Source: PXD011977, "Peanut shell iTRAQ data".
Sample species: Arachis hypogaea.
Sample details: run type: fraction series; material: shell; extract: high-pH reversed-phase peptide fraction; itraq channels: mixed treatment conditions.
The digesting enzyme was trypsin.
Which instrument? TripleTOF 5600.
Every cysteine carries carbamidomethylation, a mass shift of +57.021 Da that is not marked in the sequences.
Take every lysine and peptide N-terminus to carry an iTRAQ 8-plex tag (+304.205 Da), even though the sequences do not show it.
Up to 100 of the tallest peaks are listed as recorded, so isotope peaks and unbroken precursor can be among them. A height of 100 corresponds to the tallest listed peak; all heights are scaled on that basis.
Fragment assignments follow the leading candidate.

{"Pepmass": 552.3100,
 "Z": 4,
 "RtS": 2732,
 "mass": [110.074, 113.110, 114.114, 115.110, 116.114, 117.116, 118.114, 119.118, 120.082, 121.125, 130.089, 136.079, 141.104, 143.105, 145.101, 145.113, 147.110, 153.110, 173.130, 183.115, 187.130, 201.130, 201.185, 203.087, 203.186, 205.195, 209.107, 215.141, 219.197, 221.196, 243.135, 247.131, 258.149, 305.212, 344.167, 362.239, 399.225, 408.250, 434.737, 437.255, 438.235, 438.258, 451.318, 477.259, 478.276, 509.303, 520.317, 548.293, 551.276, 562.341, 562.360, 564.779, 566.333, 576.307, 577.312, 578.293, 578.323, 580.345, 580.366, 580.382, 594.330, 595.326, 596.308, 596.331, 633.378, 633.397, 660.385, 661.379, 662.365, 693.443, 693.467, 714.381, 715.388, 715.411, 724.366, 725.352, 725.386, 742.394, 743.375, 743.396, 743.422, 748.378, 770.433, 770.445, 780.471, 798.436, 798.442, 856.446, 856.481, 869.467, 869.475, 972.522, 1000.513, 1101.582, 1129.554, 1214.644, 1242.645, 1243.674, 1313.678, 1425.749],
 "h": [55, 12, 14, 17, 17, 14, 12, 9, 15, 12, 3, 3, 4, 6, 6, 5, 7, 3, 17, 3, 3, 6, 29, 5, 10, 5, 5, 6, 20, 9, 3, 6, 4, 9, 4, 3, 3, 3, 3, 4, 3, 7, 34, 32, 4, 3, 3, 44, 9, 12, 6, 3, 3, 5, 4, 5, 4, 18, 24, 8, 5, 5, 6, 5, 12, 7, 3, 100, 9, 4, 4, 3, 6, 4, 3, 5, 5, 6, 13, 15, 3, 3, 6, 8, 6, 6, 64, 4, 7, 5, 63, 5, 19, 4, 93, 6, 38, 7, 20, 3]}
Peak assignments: 661.379 -> b4, 1129.554 -> b8, 798.442 -> b5, 869.475 -> b6, 110.074 -> imm H, 548.293 -> b3, 1242.645 -> b9, 451.318 -> y1, 477.259 -> b2, 580.366 -> y2, 1313.678 -> b10, 1000.513 -> b7, 116.114 -> reporter ion, 115.110 -> reporter ion, 117.116 -> reporter ion, 114.114 -> reporter ion, 113.110 -> reporter ion, 118.114 -> reporter ion, 562.341 -> y2-H2O, 119.118 -> reporter ion, 305.212 -> whole tag, 770.445 -> a5, 856.481 -> y13-H2O++, 1214.644 -> a9, 780.471 -> y4, 972.522 -> a7, 869.467 -> b14-H2O++, 693.443 -> y3, 660.385 -> y9-H2O++, 362.239 -> b1, 243.135 -> int EL
Leading candidate: GDALHAMELALSLEK
Certainty: 99%
Other possibilities: none in contention
Modifications: only the fixed ones
Monoisotopic mass: 2205.2289 Da
Mass error: -8.1 ppm
Matched intensity: 63%
Backbone bonds with an ion: 14 of 14
Observed mass: 2205.211 Da
Residues whose order the peaks leave open: none